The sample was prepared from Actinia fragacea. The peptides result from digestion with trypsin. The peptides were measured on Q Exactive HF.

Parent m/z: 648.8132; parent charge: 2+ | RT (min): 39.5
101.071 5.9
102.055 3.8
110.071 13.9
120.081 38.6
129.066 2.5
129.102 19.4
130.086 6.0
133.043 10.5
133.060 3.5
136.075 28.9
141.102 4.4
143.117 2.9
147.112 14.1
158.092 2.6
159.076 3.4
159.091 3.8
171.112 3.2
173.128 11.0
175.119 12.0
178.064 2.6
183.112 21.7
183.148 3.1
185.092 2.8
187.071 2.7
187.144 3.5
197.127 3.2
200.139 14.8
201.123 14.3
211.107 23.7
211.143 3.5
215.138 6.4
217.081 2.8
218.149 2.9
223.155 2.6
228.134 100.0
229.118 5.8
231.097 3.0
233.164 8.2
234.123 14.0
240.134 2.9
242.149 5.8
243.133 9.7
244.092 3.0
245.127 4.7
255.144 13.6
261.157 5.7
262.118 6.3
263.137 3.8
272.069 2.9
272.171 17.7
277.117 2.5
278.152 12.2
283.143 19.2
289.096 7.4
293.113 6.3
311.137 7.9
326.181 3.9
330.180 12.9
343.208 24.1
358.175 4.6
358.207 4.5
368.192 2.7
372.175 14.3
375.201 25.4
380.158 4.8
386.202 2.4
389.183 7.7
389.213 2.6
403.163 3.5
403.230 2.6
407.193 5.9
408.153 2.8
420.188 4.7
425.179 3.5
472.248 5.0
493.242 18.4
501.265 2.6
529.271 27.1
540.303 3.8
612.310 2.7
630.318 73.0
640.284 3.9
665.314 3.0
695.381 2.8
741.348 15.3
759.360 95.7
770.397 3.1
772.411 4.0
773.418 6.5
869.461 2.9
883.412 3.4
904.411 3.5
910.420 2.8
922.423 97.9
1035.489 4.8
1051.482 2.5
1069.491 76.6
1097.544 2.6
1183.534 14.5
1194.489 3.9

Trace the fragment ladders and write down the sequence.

The neutral mass is 1295.612 Da for the 2+ precursor at m/z 648.8132.

y series, read from the C-terminus, starting from water plus a proton (19.018):
y1 175.119: +156.101 = R
y2 272.171: +97.052 = P
y3 343.208: +71.037 = A
y4 472.248: +129.040 = E
y5 529.271: +57.023 = G
y6 630.318: +101.047 = T
y7 759.360: +129.042 = E
y8 922.423: +163.063 = Y
y9 1069.491: +147.068 = F
y10 1183.534: +114.043 = N
The whole peptide (MH+) lies 113.09 above the last y ion, matching L/I

We read the b series from the N-terminus, starting from a proton (1.007):
b2 228.134: +227.127 = a gap that fits A + R, or L/I + N, or Q + V (order open)
b3 375.201: +147.067 = F

Calculated mass 1295.615 Da; matched peptide LNFYETGEAPR. The masses do not tell L from I, so that choice is not read from the ladders.

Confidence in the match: 99%
Fragment annotation:
102.055 immonium E
120.081 immonium F
136.075 immonium Y
158.092 y1-NH3
159.076 internal-TG
175.119 y1
187.071 internal-GE
200.139 a2
211.107 b2-NH3
228.134 b2
231.097 internal-ET
234.123 internal-NF-CO
255.144 y2-NH3
262.118 internal-NF
272.171 y2
283.143 internal-FY-CO
293.113 internal-YE
311.137 internal-FY
326.181 y3-NH3
343.208 y3
358.175 b3-NH3
375.201 b3
425.179 internal-NFY
472.248 y4
529.271 y5
612.310 y6-H2O
630.318 y6
741.348 y7-H2O
759.360 y7
904.411 y8-H2O
922.423 y8
1051.482 y9-H2O
1069.491 y9
1183.534 y10